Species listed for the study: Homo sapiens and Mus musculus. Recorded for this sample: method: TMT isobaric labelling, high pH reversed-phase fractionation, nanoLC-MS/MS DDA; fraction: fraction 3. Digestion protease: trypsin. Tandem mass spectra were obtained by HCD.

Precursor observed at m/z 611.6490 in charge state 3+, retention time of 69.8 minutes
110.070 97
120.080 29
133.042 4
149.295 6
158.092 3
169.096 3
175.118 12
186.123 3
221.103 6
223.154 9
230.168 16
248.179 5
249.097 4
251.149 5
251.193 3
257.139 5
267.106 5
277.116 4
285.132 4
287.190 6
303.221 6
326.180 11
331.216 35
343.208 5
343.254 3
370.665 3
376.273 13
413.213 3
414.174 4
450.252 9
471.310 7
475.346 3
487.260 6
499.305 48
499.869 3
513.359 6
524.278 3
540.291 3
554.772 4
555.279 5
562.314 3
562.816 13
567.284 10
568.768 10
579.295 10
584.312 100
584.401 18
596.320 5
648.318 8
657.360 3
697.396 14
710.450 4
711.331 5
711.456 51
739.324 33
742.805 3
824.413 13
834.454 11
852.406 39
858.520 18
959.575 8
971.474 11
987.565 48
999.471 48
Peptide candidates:
1. [+229.1629]-GYEC[+57.0215]LFHIPGSPAR (prob. 0.99)
Modified residues: a TMT 6/10/11-plex tag on the N-terminus and carbamidomethylation on C4 | Theoretical neutral mass: 1831.9242 Da | Error: +0.5 ppm | Backbone bonds with an ion: 11 of 13 | Measured neutral mass: 1831.925 Da | Order not shown by the fragments: G10-S11, P12-A13
Ions assigned:
- 110.070: imm. H
- 120.080: imm. F
- 133.042: imm. C(cam)
- 158.092: y1-NH3
- 169.096: int(PA)
- 175.118: y1
- 223.154: int(HI-CO)
- 230.168: cleaved tag
- 251.149: int(HI)
- 257.139: int(FH-CO)
- 285.132: int(FH)
- 287.190: b1
- 326.180: y3-NH3
- 343.208: y3
- 413.213: y4-NH3
- 450.252: b2
- 487.260: y5
- 567.284: y6-NH3
- 568.768: b7(2+)
- 579.295: b3
- 584.312: y6
- 697.396: y7
- 711.331: a4
- 739.324: b4
- 824.413: a5
- 834.454: y8
- 852.406: b5
- 971.474: a6
- 999.471: b6